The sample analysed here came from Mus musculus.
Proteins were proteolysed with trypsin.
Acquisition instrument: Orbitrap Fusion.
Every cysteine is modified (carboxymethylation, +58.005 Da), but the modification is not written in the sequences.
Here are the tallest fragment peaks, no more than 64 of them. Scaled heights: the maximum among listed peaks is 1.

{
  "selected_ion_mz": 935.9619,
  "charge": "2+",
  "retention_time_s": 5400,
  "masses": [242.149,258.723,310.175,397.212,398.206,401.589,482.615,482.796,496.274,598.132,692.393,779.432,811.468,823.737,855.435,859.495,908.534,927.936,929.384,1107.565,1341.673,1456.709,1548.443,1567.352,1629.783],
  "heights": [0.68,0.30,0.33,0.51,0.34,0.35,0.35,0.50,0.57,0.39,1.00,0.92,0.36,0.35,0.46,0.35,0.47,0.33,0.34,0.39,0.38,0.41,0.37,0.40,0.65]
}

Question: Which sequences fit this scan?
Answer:
- IQSSNSFDNVSPVVSYK, probability 99%

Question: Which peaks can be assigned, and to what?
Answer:
y2: 310.175
y3: 397.212
y4: 496.274
y6: 692.393
y7: 779.432
y10: 1107.565
y12: 1341.673
y15: 1629.783
b2: 242.149
b4-H2O: 398.206
b14-H2O: 1456.709